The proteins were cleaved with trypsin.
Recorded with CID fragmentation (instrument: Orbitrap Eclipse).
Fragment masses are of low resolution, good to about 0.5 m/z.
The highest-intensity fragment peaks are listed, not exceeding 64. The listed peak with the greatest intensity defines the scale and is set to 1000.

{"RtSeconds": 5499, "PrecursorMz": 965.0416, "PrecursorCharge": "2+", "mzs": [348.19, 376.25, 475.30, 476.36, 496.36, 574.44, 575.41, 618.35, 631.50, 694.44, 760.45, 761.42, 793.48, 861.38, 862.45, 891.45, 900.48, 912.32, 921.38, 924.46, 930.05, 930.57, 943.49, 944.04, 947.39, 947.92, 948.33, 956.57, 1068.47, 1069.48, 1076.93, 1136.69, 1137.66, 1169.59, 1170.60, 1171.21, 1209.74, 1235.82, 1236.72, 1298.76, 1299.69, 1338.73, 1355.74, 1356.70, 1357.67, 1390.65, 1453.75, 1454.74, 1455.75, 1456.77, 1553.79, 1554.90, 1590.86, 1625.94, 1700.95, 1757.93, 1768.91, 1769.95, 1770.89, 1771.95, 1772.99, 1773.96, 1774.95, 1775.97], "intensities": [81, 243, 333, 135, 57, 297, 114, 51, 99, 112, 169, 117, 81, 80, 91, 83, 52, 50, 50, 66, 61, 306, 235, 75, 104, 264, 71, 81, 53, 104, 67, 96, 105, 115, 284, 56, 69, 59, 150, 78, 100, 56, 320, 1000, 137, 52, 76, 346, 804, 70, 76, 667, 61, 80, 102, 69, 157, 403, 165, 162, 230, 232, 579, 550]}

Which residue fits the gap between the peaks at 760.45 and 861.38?
Between the peaks lies a gap of 100.93, matching threonine (T), for which the residue mass is 101.05.

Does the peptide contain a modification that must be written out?
Yes. Present: a TMTpro tag on the N-terminus.

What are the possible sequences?
(+304.21)-AVVGETFQVTATVFR - 0.99

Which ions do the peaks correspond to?
694.44 is y6, 793.48 is y7, 921.38 is y8, 1068.47 is y9, 1169.59 is y10, 1298.76 is y11, 1355.74 is y12, 1454.74 is y13, 1553.79 is y14, 376.25 is b1, 475.30 is b2, 574.44 is b3, 631.50 is b4, 760.45 is b5, 861.38 is b6, 1136.69 is b8, 1235.82 is b9, 1338.73 is y12-NH3, 1390.65 is b11-NH3, 1590.86 is b13-NH3, 348.19 is a1, 476.36 is b2 isotope, 575.41 is b3 isotope

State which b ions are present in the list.
b1, b2, b3, b4, b5, b6, b8 and b9.

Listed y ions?
y6, y7, y8, y9, y10, y11, y12, y13 and y14.

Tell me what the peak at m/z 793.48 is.
The m/z 793.48 peak is y7, meaning the last 7 residues (VTATVFR), charge 1+.

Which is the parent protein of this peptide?
Alpha-1,4-glucan:maltose-1-phosphate maltosyltransferase (glgE, A0A291QGE6), residues 29 to 43.